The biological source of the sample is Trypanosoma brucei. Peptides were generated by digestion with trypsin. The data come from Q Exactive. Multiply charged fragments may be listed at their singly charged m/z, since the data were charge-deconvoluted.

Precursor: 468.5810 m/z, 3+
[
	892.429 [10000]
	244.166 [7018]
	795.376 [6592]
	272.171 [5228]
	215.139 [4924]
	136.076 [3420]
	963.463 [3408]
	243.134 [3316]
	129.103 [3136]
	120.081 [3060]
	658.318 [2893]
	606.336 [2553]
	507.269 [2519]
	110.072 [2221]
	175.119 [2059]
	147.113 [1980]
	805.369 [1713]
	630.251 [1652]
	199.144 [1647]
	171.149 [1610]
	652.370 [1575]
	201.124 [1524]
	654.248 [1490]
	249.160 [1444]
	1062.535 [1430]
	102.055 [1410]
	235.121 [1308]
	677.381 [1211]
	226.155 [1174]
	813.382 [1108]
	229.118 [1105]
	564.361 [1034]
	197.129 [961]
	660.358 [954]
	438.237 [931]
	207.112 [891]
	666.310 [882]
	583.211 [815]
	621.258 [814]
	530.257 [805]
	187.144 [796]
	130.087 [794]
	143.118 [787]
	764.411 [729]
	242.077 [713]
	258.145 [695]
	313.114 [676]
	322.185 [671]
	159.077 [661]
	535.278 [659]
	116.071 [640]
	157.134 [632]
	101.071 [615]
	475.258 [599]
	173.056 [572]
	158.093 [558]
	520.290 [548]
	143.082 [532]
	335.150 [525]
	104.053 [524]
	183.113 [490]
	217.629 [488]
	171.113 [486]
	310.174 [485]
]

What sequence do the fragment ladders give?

The uncharged mass of the precursor at m/z 468.5810 (3+) is 1402.721 Da.

y series, read from the C-terminus, starting from water plus a proton (19.018):
y1 175.119: +156.101 = R
y2 272.171: +97.052 = P
y4 530.257: +258.086 = a mass that would fit E + E
y5 658.318: +128.061 = Q
y6 795.376: +137.058 = H
y7 892.429: +97.053 = P
y8 963.463: +71.034 = A
y9 1062.535: +99.072 = V
Remainder from the last y ion to MH+: 341.19 = a stretch that the mass alone does not identify

The steps fix <341.19>VAPHQ<258.086>PR, where a mass stands for residues that they leave open.

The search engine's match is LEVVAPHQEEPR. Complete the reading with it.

Gap 341.19 -> LEV (341.195)
Gap 258.086 -> EE (258.085)
Its calculated mass is 1402.720 Da, and the precursor gives 1402.721.

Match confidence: 0.99
Matched peaks:
  101.071 immonium Q
  102.055 immonium E
  110.072 immonium H
  158.093 y1-NH3
  175.119 y1
  215.139 a2
  243.134 b2
  272.171 y2
  530.257 y4
  658.318 y5
  795.376 y6
  892.429 y7
  963.463 y8
  1062.535 y9